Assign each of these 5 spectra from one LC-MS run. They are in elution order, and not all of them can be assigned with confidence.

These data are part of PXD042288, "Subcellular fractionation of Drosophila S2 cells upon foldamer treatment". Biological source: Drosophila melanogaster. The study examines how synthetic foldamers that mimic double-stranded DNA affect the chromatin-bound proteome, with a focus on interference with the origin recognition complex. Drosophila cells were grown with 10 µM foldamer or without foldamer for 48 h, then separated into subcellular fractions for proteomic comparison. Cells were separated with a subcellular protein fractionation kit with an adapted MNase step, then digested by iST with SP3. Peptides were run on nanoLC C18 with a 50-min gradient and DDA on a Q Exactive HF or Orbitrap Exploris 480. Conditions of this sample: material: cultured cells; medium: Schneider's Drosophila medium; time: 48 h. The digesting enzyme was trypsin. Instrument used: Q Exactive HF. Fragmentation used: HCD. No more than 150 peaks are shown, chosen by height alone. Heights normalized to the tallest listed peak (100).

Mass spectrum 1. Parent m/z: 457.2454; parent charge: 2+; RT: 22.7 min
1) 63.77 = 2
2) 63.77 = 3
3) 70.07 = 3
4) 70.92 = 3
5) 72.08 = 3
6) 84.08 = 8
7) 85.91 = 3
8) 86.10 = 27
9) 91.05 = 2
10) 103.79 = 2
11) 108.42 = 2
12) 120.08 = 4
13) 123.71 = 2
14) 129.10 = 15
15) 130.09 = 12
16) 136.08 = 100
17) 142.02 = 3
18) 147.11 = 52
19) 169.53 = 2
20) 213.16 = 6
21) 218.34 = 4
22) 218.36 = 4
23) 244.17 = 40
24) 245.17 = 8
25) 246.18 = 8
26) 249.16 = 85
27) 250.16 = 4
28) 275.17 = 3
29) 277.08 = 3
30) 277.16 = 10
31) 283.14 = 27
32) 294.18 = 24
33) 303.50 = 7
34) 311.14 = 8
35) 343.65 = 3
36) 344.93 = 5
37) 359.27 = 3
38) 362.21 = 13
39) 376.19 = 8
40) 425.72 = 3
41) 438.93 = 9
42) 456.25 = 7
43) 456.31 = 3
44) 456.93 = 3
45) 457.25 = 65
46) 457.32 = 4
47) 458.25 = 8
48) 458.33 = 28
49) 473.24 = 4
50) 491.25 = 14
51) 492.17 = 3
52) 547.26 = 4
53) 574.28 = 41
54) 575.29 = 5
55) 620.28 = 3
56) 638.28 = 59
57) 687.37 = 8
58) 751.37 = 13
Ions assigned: no ion series assigned
Proposed peptide: unknown
Neutral mass: 912.476 Da
Part of the spectrum fits: YIM(ox)ESGAK, 2+, precursor 457.72. Ions: y1 147.11, y3 275.17, b2 277.16, y4 362.21, y5 491.25, y6 638.28, y7 751.37

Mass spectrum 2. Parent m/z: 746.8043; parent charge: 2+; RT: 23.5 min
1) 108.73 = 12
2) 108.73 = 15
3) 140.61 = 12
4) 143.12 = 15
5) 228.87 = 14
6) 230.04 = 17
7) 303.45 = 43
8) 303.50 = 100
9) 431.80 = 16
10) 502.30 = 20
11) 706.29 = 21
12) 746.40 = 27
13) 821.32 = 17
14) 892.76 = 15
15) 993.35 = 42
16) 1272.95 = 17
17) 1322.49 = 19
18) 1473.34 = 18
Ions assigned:
a2: 143.12
y6: 706.29
y7: 821.32
y9: 993.35
y13: 1322.49
Proposed peptide: VASGGQGDDDDDVDK
Estimated confidence: high
Not ruled out: none
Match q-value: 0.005 | Protein match: Oxysterol-binding protein (Osbp, O18397) | Taxon: Drosophila melanogaster | Neutral mass: 1491.594 Da

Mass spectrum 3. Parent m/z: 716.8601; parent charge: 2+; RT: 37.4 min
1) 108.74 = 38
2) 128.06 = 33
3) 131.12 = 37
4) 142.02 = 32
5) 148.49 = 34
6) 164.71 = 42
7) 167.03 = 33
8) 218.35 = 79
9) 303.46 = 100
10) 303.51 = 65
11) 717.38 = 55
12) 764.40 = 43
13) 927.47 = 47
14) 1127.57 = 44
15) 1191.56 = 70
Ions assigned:
y7: 764.40
y8: 927.47
y10-CH4SO: 1127.57
y10: 1191.56
Proposed peptide: LQTYYGTM(ox)AQIK
Estimated confidence: moderate
Not ruled out: none
Neutral mass: 1431.706 Da

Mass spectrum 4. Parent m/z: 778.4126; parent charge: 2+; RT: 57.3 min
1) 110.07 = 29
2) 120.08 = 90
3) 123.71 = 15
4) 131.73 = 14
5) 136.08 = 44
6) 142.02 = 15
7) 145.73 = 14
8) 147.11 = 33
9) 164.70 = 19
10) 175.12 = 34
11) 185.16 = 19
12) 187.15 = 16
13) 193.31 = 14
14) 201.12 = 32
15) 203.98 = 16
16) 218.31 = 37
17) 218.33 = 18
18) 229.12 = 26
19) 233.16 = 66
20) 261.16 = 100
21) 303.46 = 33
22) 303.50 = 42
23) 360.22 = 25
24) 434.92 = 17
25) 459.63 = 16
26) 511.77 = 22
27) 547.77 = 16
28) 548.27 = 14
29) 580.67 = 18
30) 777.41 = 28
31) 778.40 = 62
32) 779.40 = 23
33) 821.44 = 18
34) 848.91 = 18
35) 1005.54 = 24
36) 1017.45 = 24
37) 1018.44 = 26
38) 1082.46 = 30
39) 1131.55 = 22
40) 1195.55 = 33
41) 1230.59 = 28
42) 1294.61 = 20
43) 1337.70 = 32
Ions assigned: no ion series assigned
Proposed peptide: none found
Neutral mass: 1554.811 Da

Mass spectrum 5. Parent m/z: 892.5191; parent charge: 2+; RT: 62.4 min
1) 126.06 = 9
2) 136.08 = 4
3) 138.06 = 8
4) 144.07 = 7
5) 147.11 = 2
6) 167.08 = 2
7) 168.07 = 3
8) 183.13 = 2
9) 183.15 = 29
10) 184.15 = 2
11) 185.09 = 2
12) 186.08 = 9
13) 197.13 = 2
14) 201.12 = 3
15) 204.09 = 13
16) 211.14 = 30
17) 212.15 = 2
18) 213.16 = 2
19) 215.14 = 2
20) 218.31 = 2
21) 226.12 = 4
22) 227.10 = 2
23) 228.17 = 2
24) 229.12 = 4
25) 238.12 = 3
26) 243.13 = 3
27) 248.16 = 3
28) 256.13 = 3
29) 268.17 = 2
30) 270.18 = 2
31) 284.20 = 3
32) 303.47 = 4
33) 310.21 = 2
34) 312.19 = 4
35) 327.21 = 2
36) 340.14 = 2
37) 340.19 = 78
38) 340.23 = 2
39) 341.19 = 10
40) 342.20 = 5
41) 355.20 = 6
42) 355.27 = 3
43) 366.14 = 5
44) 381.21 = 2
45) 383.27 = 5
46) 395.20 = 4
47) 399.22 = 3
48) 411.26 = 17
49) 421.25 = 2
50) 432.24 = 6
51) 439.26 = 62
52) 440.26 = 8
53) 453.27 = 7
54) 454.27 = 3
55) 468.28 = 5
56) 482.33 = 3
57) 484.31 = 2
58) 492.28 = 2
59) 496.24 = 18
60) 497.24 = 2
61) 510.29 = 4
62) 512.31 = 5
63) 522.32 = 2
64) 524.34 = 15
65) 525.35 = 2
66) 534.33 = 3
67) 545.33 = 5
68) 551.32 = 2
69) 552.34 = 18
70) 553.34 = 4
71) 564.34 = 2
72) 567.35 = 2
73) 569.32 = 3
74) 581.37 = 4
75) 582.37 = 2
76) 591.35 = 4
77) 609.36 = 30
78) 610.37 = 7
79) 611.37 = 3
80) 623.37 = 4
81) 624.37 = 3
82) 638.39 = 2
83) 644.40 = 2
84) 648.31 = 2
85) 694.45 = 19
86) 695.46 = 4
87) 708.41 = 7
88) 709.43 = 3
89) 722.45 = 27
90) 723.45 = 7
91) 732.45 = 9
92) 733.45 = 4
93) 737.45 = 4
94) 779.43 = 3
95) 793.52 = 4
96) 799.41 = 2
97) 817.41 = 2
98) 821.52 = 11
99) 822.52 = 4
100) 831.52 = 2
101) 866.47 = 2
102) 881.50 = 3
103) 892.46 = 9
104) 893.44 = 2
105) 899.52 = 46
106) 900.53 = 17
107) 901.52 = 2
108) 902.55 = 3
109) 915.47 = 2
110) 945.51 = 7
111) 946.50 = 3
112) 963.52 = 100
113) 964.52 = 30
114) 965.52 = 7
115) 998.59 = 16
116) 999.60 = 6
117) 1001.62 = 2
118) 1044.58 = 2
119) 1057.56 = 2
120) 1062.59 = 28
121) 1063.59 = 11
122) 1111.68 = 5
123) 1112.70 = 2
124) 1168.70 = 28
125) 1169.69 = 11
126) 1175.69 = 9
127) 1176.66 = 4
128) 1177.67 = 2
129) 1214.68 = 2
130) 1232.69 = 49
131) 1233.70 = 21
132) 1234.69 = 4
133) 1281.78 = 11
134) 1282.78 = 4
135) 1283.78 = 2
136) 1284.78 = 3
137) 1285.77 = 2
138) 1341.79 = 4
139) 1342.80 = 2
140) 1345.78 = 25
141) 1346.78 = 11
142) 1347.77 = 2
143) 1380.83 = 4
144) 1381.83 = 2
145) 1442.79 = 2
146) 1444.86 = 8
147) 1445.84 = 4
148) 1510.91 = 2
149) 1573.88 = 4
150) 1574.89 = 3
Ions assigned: no ion series assigned
Proposed peptide: no peptide assigned
Neutral mass: 1783.024 Da